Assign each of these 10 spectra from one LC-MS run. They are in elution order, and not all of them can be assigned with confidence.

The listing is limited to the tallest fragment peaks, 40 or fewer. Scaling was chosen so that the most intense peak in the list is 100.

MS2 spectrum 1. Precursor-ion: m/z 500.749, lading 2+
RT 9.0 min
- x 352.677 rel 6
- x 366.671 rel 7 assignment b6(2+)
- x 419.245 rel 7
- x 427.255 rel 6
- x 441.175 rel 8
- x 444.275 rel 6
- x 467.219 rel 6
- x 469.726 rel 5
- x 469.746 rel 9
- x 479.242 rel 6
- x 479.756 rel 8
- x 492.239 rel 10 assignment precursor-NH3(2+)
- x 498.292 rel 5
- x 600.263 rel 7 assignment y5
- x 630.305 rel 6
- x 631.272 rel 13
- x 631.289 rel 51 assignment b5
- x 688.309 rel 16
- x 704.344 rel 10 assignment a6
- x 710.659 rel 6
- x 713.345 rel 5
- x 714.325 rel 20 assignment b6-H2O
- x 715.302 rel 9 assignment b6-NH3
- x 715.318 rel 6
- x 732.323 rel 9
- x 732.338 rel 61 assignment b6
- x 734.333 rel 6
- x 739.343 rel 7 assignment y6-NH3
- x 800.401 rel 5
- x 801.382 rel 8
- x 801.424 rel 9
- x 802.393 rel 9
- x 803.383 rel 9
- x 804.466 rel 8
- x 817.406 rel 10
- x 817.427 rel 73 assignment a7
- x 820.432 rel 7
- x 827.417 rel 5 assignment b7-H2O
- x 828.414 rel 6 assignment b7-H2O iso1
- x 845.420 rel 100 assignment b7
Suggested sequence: LMRDDTLH (confidence 0.99)
Protein: Cytochrome b-c1 complex subunit 7 (Uqcrb, Q9D855)

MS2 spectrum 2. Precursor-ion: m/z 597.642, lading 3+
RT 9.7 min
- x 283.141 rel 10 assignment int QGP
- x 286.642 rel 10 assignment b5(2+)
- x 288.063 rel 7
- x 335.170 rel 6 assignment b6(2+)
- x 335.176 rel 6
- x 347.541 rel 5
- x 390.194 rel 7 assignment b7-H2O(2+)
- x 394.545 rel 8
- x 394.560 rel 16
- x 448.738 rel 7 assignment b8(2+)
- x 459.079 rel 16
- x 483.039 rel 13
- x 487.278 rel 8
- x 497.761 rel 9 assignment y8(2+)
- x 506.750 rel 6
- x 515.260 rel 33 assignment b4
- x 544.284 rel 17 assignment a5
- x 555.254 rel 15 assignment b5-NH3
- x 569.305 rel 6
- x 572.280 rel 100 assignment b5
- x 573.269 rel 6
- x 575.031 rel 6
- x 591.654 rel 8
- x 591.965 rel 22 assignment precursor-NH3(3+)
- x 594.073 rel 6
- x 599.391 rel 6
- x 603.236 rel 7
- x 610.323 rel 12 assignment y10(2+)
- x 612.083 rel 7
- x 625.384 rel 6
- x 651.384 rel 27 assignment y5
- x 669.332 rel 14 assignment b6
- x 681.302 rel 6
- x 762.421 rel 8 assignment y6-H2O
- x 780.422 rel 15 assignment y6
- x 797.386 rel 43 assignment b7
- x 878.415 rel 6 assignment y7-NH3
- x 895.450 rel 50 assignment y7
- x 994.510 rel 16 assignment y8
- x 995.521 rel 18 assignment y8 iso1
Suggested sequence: RTEQGPQVDETQFKK (confidence 0.99)
Protein: Aldehyde dehydrogenase, mitochondrial (Aldh2, P47738)

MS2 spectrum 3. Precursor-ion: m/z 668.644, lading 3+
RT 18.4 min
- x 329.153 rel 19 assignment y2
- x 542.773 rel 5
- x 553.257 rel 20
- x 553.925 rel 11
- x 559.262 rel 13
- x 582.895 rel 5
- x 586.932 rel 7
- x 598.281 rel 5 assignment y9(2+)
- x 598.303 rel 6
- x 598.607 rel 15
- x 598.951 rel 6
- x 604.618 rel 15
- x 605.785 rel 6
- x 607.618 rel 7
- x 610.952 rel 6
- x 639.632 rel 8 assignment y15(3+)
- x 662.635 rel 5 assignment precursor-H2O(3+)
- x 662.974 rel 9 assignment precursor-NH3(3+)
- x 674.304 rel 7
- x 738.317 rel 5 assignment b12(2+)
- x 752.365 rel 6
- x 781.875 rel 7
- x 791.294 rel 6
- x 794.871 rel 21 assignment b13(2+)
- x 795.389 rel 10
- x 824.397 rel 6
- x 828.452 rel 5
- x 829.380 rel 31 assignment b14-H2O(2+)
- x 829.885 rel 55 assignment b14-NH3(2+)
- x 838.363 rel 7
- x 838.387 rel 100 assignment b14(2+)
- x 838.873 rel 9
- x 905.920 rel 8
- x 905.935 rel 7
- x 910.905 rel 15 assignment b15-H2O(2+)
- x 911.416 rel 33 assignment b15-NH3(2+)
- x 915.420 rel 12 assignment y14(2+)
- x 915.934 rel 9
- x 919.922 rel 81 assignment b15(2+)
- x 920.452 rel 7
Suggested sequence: SSYQTNKERHDELSYF (confidence 0.90)
Protein: Cystatin-B (Cstb, Q62426)

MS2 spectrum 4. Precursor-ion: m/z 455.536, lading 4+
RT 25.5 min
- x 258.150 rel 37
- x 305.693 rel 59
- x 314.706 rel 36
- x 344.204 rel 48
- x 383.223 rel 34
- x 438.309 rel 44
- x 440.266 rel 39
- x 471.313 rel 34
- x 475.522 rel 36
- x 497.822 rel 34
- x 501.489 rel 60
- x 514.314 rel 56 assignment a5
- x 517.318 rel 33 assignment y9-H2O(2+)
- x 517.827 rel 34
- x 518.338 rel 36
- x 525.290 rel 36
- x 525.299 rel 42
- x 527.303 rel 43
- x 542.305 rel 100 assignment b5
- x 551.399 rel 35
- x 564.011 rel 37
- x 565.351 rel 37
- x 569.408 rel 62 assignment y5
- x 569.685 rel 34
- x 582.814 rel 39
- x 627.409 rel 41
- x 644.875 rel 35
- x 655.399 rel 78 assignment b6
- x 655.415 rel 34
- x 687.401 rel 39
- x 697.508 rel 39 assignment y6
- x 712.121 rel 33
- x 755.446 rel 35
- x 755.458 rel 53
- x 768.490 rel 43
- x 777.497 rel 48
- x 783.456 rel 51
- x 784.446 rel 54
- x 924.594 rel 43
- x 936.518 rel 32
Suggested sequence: LSRQGLLQPEKPIVLK (confidence 0.45) / LSRQGILQPEKPIVLK (confidence 0.45)
Mass alone cannot separate the I and L versions.

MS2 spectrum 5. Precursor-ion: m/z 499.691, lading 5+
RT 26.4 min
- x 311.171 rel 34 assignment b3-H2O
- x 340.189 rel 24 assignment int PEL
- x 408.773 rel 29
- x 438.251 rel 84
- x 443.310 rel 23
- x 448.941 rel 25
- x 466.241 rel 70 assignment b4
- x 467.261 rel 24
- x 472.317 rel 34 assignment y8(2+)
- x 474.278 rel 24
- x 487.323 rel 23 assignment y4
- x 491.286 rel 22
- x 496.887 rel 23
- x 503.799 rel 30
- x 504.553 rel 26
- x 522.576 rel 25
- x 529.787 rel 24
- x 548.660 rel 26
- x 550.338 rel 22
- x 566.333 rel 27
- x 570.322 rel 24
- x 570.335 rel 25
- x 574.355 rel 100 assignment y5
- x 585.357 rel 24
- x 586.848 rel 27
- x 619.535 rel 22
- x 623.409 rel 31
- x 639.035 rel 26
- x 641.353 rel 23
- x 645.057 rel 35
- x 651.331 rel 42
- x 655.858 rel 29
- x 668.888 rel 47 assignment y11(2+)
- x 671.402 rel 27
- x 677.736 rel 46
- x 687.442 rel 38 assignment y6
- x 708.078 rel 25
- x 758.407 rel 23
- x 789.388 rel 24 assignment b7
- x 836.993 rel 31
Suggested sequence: [Acetyl]-SKAHPPELKKFMDKKLSLKLN (confidence 0.90)
Protein: Small nuclear ribonucleoprotein G (Snrpg, P62309)

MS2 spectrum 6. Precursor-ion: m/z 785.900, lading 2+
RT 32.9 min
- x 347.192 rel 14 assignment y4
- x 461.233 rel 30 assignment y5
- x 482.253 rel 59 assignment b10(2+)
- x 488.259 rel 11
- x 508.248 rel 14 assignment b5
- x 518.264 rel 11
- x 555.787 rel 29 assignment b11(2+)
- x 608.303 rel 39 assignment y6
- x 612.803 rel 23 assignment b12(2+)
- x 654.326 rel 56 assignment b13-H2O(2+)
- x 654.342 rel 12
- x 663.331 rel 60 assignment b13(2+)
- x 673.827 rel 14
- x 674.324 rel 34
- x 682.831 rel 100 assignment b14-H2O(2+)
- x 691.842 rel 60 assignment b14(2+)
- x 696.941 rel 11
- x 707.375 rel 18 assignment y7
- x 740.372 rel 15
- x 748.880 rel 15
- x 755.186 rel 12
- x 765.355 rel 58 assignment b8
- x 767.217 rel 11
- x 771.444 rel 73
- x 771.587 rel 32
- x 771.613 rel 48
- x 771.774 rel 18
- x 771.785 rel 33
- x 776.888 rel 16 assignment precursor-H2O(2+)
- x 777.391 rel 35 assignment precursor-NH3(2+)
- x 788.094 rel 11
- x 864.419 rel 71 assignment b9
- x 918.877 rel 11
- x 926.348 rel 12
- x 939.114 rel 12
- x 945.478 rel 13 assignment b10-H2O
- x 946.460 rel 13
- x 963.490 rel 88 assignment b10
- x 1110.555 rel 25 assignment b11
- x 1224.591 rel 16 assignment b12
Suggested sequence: HPSSVAGEVVFNTGLG (confidence 0.99)
Protein: Carbamoyl-phosphate synthase [ammonia], mitochondrial (Cps1, Q8C196)

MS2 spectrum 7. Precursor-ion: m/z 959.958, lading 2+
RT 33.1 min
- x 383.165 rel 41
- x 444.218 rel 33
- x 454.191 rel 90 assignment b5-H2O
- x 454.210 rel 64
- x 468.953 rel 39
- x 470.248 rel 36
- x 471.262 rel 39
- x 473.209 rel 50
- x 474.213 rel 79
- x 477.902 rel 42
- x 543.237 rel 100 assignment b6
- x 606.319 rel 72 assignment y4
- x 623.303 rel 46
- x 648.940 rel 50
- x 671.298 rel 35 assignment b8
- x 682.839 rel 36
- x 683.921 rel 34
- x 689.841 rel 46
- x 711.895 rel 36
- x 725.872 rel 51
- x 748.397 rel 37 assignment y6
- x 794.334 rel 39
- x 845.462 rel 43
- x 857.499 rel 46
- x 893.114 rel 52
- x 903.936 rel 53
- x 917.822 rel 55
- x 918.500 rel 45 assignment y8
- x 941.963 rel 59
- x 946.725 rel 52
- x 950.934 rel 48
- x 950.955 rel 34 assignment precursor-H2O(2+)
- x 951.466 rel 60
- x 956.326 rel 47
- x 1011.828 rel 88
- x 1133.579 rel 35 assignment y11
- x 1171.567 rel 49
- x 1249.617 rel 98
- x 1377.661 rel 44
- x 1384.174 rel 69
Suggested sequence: [Acetyl]-AEASAAGADAGSAVAAHRFF (confidence 0.90)
Protein: E3 ubiquitin-protein ligase RNF115 (Rnf115, Q9D0C1)

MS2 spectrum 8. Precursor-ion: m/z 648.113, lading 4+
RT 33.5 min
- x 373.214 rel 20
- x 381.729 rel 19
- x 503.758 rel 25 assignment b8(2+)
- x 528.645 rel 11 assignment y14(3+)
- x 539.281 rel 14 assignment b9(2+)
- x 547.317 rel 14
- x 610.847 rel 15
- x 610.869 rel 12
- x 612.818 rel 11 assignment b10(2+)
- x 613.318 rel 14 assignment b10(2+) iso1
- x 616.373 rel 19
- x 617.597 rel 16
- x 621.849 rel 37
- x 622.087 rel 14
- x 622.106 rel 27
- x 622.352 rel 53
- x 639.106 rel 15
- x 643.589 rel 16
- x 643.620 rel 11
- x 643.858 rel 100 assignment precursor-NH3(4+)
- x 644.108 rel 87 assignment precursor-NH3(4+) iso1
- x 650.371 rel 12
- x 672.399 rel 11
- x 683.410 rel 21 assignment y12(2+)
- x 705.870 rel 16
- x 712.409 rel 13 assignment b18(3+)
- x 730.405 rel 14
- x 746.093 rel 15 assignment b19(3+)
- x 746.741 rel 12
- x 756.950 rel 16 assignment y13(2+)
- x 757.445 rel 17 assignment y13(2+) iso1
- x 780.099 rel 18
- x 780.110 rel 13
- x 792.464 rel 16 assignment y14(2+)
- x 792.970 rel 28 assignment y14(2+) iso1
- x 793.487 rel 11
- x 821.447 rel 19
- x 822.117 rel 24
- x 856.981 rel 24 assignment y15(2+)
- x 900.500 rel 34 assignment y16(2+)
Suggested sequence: KTRAWFSEAFGKVKEKLKTTFS (confidence 0.90)
Protein: Apolipoprotein C-I (Apoc1, P34928)

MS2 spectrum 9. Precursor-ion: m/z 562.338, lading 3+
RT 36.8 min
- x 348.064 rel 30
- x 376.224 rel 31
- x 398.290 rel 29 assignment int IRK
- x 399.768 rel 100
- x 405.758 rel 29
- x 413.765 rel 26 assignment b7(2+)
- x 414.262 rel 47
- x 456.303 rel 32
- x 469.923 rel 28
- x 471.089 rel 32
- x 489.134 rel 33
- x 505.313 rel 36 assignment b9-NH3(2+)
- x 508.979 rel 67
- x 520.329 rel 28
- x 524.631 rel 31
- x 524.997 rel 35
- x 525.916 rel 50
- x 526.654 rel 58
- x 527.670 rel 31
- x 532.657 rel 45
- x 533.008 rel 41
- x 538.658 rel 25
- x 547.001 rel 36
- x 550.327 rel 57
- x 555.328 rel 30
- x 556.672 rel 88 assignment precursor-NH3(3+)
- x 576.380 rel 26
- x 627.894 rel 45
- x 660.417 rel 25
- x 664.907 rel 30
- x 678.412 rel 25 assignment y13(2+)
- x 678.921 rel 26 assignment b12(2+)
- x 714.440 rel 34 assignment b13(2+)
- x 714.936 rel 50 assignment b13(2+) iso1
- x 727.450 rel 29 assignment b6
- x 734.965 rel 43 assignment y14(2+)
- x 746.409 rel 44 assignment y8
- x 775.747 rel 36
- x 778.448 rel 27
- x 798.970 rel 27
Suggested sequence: [Acetyl]-SSIIRKVISTTKAPAA (confidence 0.90)
Protein: 2-iminobutanoate/2-iminopropanoate deaminase (Rida, P52760)

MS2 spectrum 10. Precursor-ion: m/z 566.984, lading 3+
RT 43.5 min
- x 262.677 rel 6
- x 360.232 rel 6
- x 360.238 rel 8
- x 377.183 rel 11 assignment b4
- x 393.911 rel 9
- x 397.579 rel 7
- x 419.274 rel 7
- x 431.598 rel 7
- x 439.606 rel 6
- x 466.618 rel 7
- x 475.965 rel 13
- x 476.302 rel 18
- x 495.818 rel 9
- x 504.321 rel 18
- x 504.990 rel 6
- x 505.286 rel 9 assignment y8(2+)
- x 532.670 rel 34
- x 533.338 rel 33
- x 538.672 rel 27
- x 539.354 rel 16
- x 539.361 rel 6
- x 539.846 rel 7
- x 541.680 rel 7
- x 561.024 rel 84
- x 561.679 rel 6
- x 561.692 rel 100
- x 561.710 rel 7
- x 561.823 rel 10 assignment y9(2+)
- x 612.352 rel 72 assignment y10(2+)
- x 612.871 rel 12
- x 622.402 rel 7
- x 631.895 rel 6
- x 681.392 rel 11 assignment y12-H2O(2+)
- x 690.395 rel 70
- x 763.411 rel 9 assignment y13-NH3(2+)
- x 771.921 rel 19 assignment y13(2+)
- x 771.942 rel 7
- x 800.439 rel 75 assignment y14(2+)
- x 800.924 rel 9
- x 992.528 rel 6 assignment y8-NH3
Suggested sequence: VGYGVTLSMAYRLLR (confidence 0.90)
Protein: Microsomal glutathione S-transferase 1 (Mgst1, Q91VS7)

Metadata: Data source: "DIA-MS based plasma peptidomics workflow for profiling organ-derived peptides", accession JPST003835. The sample was obtained from Mus musculus. Sample details: material: liver; extract: endogenous peptide extract. The experiment did not involve protease digestion of the sample. The peptides were measured on timsTOF HT.